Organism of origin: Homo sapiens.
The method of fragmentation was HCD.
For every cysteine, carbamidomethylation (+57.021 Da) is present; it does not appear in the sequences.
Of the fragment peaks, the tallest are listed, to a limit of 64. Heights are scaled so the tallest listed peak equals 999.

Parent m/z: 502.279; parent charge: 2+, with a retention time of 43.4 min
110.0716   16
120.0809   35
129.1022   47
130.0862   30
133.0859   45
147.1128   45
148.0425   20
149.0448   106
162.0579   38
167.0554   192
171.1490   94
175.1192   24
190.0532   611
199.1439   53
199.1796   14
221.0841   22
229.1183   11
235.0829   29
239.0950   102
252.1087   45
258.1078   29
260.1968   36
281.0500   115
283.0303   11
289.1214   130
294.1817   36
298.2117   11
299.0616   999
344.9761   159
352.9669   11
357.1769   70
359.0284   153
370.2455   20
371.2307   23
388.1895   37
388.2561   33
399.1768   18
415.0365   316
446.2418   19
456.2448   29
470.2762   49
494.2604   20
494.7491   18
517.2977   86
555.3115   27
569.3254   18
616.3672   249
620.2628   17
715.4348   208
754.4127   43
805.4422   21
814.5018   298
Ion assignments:
* 147.11 = y1
* 260.20 = y2
* 388.26 = y3
* 517.30 = y4
* 616.37 = y5
* 715.43 = y6
* 814.50 = y7
* 190.05 = b1
* 289.12 = b2
* 388.19 = b3
* 129.10 = y1-H2O
* 130.09 = y1-NH3
* 370.25 = y3-H2O
* 371.23 = y3-NH3
* 162.06 = a1
* 470.28 = precursor-CH4SO 2+
* 298.21 = int(VVV)
* 357.18 = int(VEQ)
* 456.24 = int(VVEQ)
Best match: (ac)-M(ox)VVVEQIK
Chance of being right: 0.99
Other contenders: -
PTMs: acetylation on the N-terminus and oxidation on M1 | Monoisotopic mass: 1002.5420 Da | Source protein: Gamma-tubulin complex component 4 (TUBGCP4, Q9UGJ1) | Residues: 137-144 | Species: Homo sapiens | Residues whose order the peaks leave open: none